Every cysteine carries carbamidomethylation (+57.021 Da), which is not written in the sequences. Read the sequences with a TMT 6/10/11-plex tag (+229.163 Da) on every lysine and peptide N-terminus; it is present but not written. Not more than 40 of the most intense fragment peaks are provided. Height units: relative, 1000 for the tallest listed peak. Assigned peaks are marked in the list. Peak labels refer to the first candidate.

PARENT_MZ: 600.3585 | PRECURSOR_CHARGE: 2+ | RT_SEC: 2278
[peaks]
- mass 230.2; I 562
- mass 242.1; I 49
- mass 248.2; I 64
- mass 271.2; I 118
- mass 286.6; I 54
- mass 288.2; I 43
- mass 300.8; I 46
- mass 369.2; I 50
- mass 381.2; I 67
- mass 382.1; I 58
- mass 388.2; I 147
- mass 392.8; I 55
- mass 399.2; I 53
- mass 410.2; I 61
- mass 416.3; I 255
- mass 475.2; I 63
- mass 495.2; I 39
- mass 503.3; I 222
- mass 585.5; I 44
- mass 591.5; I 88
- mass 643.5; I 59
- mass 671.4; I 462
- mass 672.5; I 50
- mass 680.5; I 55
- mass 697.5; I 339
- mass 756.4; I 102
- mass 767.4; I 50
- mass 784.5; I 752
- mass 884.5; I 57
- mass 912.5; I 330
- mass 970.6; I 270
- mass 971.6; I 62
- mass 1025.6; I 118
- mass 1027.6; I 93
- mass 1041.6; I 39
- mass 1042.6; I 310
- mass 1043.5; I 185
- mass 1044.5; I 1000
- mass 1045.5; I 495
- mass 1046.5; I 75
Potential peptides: not identified

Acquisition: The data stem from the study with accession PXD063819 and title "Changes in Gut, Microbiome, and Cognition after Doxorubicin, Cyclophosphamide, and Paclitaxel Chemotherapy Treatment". The sample was sourced from Mus musculus. Digestion of the proteins employed trypsin. The instrument was Orbitrap Eclipse. Low-resolution MS/MS; allow 0.5 m/z on fragment masses.